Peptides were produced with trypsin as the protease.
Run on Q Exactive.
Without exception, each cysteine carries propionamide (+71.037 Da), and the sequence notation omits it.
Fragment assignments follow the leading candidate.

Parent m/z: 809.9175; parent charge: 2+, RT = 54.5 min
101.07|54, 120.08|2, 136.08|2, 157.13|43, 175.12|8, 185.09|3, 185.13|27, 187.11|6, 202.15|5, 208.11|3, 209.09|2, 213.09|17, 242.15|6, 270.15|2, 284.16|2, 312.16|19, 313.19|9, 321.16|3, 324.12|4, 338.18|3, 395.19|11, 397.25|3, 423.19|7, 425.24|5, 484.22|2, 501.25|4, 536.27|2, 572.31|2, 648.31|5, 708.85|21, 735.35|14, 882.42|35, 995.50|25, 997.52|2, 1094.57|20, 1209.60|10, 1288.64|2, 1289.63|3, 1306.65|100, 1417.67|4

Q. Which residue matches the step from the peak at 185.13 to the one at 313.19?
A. That is a gap of 128.06, so it matches glutamine (Q) (residue mass 128.06).

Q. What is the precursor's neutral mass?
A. 1617.820 Da, which is the difference m/z − 1.00728 multiplied by 2.

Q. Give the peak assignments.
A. Q immonium (101.07); F immonium (120.08); Y immonium (136.08); a2 (157.13); y1 (175.12); int PD-CO (185.09); b2 (185.13); int PD (213.09); int LQ (242.15); int PDV (312.16); b3 (313.19); y2-NH3 (321.16); y2 (338.18); int PDVI (425.24); y3-NH3 (484.22); y3 (501.25); y4 (648.31); y11-H2O++ (708.85); y5 (735.35); y6 (882.42); y7 (995.50); y8 (1094.57); y9 (1209.60); y10-H2O (1288.64); y10-NH3 (1289.63); y10 (1306.65); y11-NH3 (1417.67)

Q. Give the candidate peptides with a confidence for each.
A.
* ALQPDVIFSFYYR, confident

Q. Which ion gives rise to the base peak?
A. Peak at m/z 1306.65, assigned y10: the last 10 residues (PDVIFSFYYR), charge 1+.

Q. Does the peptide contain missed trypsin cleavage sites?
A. Zero.

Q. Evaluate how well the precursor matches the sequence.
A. The calculated value is m/z 809.9168, and the resulting error is +0.8 ppm.

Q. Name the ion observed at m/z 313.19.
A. The identity of the m/z 313.19 peak is b3: the first 3 residues (ALQ), charge 1+.